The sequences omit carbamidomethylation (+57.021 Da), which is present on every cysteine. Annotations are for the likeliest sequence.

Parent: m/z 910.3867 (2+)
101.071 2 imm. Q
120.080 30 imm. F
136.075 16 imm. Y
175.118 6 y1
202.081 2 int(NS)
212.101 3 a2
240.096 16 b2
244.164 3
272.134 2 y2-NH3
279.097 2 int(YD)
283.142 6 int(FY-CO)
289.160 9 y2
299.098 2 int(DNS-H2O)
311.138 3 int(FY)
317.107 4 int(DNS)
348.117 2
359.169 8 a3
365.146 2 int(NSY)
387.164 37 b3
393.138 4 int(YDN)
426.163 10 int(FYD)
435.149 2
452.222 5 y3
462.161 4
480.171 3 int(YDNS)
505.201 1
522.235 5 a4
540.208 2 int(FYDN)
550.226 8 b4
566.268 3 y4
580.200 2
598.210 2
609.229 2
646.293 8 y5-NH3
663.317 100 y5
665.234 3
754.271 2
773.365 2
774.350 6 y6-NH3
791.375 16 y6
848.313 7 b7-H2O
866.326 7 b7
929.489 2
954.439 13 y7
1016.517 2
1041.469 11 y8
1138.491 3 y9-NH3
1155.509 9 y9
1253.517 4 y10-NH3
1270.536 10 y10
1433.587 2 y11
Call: [-17.0265]-QQFYDNSYQPNYNR
Confidence: almost certain, 99%
Molecular formula: C81H106N22O27
Theoretical neutral mass: 1818.7598 Da
Intensity explained: 93%
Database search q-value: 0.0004
Source protein: RNA polymerase II degradation factor 1 (DDB_G0270388, Q55BS4)
Order taken from the database: Q1-Q2

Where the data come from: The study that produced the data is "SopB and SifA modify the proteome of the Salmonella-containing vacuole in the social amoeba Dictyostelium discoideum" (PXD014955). The study's record names Dictyostelium discoideum and Salmonella enterica subsp. enterica serovar Typhimurium str. 14028S. Vacuole-enriched fractions run on NuPAGE 4-12% gel, each lane cut into 10 slices, reduced, alkylated, in-gel trypsin digestion, C18 desalting; nano-LC (EASY-nLC 1000, 15 cm C18, 30 min gradient) on Q Exactive Plus, DDA top-10 HCD. Sample conditions: fraction: gel slice 3. Proteins were proteolysed with trypsin. Frag. method: HCD.